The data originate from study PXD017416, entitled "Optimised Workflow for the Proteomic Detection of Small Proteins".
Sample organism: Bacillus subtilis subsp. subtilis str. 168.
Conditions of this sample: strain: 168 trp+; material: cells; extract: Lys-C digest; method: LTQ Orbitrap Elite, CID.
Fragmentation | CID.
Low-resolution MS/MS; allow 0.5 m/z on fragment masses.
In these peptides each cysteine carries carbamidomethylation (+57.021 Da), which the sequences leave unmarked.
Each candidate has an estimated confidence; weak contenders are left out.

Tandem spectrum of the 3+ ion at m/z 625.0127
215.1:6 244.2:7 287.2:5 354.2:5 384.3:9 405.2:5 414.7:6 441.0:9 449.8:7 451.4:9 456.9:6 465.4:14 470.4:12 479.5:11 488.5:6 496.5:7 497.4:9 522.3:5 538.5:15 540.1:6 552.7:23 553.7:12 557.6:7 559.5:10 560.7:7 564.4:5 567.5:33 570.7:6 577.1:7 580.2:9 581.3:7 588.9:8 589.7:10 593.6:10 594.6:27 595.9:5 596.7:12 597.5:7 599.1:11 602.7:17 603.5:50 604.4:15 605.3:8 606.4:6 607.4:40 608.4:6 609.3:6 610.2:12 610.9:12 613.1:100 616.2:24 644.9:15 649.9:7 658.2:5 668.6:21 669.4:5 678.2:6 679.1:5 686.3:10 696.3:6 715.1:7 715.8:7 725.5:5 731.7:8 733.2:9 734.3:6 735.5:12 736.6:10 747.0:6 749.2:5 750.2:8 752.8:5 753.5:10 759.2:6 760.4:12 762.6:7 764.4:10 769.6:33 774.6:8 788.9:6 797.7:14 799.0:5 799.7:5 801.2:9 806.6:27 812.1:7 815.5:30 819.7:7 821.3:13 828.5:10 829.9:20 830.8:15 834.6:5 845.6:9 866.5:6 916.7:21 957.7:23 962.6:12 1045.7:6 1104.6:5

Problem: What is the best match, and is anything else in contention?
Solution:
1) DVMNRVLEFTTPLLPK 99%

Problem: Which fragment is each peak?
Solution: y5 at 567.5 | y6 at 668.6 | y7 at 769.6 | y8 at 916.7 | y9 at 1045.7 | y10++ at 580.2 | y13++ at 764.4 | b7 at 828.5 | b8 at 957.7 | b8++ at 479.5 | b9 at 1104.6 | b10++ at 603.5 | b13++ at 759.2 | b14++ at 815.5 | b10-H2O++ at 594.6 | b11-H2O++ at 644.9 | b14-H2O++ at 806.6 | y4 or b8-H2O++ at 470.4 | y6 M+1 at 669.4

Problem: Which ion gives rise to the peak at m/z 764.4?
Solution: That's y13++ at m/z 764.4, in other words the last 13 residues (NRVLEFTTPLLPK), charge 2+.

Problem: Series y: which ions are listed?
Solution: y5, y6, y7, y8, y9, y10 and y13.